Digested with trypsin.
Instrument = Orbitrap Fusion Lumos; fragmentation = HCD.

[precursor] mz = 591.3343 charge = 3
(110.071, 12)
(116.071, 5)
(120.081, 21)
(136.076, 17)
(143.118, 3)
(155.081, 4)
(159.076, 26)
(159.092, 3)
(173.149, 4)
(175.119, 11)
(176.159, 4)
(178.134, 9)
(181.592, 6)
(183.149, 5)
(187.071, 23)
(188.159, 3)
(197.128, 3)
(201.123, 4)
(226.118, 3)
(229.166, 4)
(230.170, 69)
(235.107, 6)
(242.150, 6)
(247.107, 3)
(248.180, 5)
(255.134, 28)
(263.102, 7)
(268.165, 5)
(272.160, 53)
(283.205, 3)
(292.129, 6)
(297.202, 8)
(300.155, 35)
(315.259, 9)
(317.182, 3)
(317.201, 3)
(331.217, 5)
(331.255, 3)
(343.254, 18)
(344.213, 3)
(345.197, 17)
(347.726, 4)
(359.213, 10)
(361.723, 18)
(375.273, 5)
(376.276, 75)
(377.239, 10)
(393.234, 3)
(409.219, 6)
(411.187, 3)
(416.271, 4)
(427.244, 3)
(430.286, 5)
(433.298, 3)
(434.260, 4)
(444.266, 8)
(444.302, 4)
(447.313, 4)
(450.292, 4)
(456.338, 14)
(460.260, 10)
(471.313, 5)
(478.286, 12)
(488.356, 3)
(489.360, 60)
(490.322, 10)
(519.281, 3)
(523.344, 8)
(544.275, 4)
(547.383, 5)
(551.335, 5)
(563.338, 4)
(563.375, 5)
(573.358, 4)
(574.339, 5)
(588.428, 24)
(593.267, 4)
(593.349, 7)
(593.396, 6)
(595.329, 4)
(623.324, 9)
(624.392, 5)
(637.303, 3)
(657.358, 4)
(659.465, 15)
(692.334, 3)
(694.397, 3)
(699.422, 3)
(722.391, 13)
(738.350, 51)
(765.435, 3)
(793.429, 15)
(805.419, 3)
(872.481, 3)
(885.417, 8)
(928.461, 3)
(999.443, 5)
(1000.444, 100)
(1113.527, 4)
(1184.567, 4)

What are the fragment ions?
- y1, 376.276
- y2, 489.360
- y3, 588.428
- y4, 659.465
- b1, 359.213
- b2, 460.260
- b3, 623.324
- b4, 738.350
- b5, 885.417
- b6, 1000.444
- b7, 1113.527
- b8, 1184.567
- a1, 331.217
- a3, 595.329
- DIA internal, 300.155
- immonium F, 120.081
- immonium Y, 136.076
- tag ion, 230.170

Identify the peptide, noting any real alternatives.
1) [TMT6plex]-ETYDFDIAVLK[TMT6plex] (99%)

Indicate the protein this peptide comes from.
Coagulation factor X (A0A4X1TZH5), residues 374 to 384 (other genes whose proteins hold it: 28).

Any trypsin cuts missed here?
No, none.